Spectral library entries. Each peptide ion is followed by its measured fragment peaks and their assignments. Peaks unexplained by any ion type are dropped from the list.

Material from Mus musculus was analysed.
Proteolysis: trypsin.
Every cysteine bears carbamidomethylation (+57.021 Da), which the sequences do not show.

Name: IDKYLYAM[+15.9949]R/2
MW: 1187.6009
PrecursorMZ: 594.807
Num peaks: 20
136.076 25 immonium Y
158.092 9 y1-NH3
175.119 43 y1
201.123 19 a2
229.118 12 b2
357.215 10 b3
393.191 14 y3
448.753 16 y7-CH4SO++
480.752 23 y7++
492.256 38 y4-CH4SO
502.265 14 b4-H2O
520.277 27 b4
538.264 13 y8++
556.255 34 y4
605.341 67 y5-CH4SO
669.338 58 y5
768.403 100 y6-CH4SO
832.401 56 y6
896.503 18 y7-CH4SO
1011.526 15 y8-CH4SO
Assignment confidence: near certain, 99%

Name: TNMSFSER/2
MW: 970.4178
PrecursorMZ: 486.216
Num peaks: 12
120.081 26 immonium F
158.092 13 y1-NH3
175.119 65 y1
188.103 12 a2
199.071 14 b2-NH3
216.098 68 b2
391.193 27 y3
538.261 65 y4
625.294 100 y5
756.333 97 y6
853.347 12 y7-NH3
870.375 12 y7
Assignment confidence: near certain, 99%